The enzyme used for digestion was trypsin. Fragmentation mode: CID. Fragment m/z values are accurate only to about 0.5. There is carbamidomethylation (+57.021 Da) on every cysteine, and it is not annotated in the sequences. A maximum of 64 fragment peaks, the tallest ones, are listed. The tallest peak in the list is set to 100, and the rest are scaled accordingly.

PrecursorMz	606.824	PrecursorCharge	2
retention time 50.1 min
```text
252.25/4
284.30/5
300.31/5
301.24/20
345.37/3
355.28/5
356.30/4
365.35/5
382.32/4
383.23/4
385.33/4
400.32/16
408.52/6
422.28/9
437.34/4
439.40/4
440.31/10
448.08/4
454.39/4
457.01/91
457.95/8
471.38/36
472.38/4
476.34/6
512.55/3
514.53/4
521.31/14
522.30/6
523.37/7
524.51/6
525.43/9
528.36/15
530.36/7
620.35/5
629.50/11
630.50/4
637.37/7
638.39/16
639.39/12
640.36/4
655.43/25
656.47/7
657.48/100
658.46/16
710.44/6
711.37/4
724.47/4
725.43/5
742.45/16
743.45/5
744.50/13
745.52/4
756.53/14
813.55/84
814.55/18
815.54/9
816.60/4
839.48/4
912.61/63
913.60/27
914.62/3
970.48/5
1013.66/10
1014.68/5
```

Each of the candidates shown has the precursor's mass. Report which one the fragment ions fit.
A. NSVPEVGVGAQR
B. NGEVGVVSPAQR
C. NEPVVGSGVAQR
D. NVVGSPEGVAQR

Option B.

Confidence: 0.99
Explained peaks: 471.38 is y4; 657.48 is y6; 756.53 is y7; 813.55 is y8; 912.61 is y9; 457.01 is y9²⁺; 521.31 is y10²⁺; 301.24 is b3; 400.32 is b4; 655.43 is b7; 742.45 is b8; 839.48 is b9; 454.39 is y4-NH3; 284.30 is b3-NH3; 382.32 is b4-H2O; 439.40 is b5-H2O; 440.31 is b5-NH3; 637.37 is b7-H2O; 638.39 is b7-NH3; 724.47 is b8-H2O; 725.43 is b8-NH3; 528.36 is a6; 472.38 is y4 isotope; 656.47 is b7 isotope; 658.46 is y6 isotope; 743.45 is b8 isotope; 814.55 is y8 isotope; 913.60 is y9 isotope